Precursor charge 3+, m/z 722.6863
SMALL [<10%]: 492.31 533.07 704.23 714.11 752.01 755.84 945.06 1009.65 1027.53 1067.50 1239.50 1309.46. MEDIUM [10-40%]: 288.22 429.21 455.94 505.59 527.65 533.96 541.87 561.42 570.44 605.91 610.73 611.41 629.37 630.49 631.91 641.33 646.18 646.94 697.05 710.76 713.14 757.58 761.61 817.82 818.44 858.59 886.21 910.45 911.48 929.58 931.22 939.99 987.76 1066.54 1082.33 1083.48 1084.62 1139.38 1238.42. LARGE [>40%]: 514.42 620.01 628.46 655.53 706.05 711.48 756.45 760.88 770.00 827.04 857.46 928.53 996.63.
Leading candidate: VC[Carbamidomethyl]HLDTC[Carbamidomethyl]PVGVATQNPELR, 99%
Modifications: carbamidomethylation on C2 and carbamidomethylation on C7; Calculated monoisotopic mass: 2165.0358 Da; Error: +0.6 ppm; Intensity explained: 65%; Cleavages seen: 10 of 18; Order not fixed by the main ion series: V1-C7, P8-V9, P16-E17
Ion assignments:
- 288.22: y2
- 492.31: b4-H2O or b8^2
- 514.42: y4 or y9^2
- 533.96: y10-H2O^2
- 541.87: b9^2
- 561.42: b10-H2O^2
- 570.44: b10^2
- 620.01: b11^2
- 628.46: y5
- 629.37: y5 iso1
- 631.91: y12-H2O^2
- 641.33: y12^2
- 655.53: b12^2
- 697.05: b13-H2O^2
- 706.05: b13^2
- 756.45: y6
- 757.58: y6 iso1
- 760.88: b14-H2O^2
- 770.00: b14^2
- 827.04: b15^2
- 857.46: y7
- 858.59: y7 iso1
- 928.53: y8
- 929.58: y8 iso1
- 931.22: b17-H2O^2
- 939.99: b17^2
- 945.06: y17-H2O^2
- 987.76: b18-H2O^2
- 996.63: b18^2
- 1027.53: y9
- 1084.62: y10

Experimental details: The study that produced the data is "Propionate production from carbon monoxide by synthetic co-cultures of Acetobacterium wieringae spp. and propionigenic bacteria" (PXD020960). Organisms in this study: Acetobacterium wieringae and Anaerotignum neopropionicum DSM 3847. Recorded for this sample: strain: Acetobacterium wieringae strain JM + Anaerotignum neopropionicum DSM 3847; material: cell pellet; treatment: carbon monoxide with 20 mM acetate; medium: basal medium with 1 mM formate, 0.1 g/L yeast extract, 20 mM acetate, CO/N2/CO2 (50:30:20) headspace; time: day 4; extract: SDS lysate, in-gel trypsin digest; fraction: gel slice 1. Enzyme: trypsin. The spectra come from LTQ Orbitrap, and fragmentation was by CID. Fragments were measured at unit resolution, so match them within 0.5 m/z.